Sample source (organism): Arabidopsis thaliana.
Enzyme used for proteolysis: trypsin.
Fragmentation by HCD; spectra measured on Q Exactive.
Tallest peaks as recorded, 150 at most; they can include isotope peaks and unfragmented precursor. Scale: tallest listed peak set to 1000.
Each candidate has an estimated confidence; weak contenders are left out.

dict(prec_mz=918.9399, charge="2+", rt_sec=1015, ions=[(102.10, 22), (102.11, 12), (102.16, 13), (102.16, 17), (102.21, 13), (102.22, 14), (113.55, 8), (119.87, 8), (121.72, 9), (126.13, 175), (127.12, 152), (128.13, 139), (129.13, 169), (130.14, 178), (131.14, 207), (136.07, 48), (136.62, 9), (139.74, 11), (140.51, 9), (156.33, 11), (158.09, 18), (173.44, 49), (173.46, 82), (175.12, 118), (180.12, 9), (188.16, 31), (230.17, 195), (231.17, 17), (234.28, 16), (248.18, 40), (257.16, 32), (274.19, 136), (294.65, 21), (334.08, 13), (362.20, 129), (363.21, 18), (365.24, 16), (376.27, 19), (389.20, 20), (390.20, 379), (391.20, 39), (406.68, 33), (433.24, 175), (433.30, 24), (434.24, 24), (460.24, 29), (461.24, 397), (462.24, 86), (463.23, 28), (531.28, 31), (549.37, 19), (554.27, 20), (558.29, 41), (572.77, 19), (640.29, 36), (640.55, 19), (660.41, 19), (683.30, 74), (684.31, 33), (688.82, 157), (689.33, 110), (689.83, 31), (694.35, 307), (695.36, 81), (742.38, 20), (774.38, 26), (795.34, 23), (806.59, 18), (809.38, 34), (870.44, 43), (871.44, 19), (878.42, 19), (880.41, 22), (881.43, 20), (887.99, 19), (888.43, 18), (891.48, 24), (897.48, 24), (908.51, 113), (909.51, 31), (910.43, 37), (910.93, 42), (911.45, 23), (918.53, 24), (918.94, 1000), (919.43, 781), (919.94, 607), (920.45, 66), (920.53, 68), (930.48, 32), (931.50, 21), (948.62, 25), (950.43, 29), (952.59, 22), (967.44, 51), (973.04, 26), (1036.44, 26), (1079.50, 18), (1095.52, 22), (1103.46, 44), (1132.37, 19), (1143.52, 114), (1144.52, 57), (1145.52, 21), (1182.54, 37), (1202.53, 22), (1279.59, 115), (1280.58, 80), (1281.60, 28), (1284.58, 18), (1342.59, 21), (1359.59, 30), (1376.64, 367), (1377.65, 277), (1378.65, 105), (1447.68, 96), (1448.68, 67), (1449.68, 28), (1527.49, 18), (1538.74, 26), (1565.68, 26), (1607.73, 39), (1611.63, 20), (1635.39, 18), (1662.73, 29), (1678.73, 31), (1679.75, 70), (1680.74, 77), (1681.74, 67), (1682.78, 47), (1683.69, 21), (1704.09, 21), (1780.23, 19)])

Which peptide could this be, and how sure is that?
- [+229.1629]-C[+57.0215]APPSQSADYAGEVR | 99%

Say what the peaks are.
  175.12 y_1
  274.19 y_2
  460.24 y_4
  694.35 y_6
  809.38 y_7
  880.41 y_8
  967.44 y_9
  1095.52 y_10
  1182.54 y_11
  1279.59 y_12
  640.29 y_12(2+)
  1376.64 y_13
  688.82 y_13(2+)
  1447.68 y_14
  390.20 b_1
  461.24 b_2
  558.29 b_3
  742.38 b_5
  870.44 b_6
  1143.52 b_9
  158.09 y_1-NH3
  257.16 y_2-NH3
  950.43 y_9-NH3
  362.20 a_1
  433.24 a_2
  910.43 precursor-NH3(2+)
  918.94 precursor(2+)
  136.07 immonium Y
  230.17 cleaved tag
  126.13 tag reporter
  127.12 tag reporter
  128.13 tag reporter
  129.13 tag reporter
  130.14 tag reporter
  131.14 tag reporter
  231.17 cleaved tag+i
  363.21 a_1+i
  434.24 a_2+i
  462.24 b_2+i
  689.33 y_13(2+)+i
  689.83 y_13(2+)+2i
  871.44 b_6+i
  910.93 precursor-NH3(2+)+i
  1144.52 b_9+i
  1145.52 b_9+2i
  1280.58 y_12+i
  1281.60 y_12+2i
  1377.65 y_13+i
  1378.65 y_13+2i
  1448.68 y_14+i
  1449.68 y_14+2i